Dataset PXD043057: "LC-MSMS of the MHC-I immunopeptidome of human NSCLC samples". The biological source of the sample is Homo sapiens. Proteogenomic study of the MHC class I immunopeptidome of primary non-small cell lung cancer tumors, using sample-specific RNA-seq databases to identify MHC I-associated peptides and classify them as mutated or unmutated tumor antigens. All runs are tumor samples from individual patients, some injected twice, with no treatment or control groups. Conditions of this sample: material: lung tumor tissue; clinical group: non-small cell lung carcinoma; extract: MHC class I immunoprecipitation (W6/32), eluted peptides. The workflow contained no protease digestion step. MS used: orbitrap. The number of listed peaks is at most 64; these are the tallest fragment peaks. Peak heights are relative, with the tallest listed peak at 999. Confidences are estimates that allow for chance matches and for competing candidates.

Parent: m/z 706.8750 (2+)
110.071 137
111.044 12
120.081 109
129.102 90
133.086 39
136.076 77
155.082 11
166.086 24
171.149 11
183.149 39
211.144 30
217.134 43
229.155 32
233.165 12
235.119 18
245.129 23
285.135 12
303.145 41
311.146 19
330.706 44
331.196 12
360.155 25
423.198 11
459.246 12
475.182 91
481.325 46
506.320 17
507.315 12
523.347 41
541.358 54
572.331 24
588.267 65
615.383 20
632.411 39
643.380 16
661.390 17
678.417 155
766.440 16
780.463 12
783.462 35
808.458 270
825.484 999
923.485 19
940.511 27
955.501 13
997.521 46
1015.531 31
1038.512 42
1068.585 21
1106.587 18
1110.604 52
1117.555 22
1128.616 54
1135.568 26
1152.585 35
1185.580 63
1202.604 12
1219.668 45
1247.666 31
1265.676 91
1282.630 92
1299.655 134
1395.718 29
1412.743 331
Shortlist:
1) IPFDDPRLRHF (99%)
Modified residues: none | Elemental formula: C66H97N19O16 | Theoretical neutral mass: 1411.7361 Da | Explained intensity: 70% | Bonds covered: 8 of 10 | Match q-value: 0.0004 | Measured neutral mass: 1411.735 Da
Peaks accounted for: [(110.071, "imm(H)"), (120.081, "imm(F)"), (166.086, "y1"), (183.149, "a2"), (211.144, "b2"), (217.134, "internal-PF-CO"), (245.129, "internal-PF"), (285.135, "y2-H2O"), (303.145, "y2"), (360.155, "internal-PFD"), (459.246, "y3"), (475.182, "internal-PFDD"), (523.347, "internal-PRLR"), (572.331, "y4"), (588.267, "b5"), (808.458, "y6-NH3"), (825.484, "y6"), (923.485, "y7-NH3"), (940.511, "y7"), (1038.512, "y8-NH3"), (1110.604, "b9"), (1185.580, "y9-NH3"), (1202.604, "y9"), (1219.668, "a10"), (1247.666, "b10"), (1282.630, "y10-NH3"), (1299.655, "y10"), (1412.743, "p")]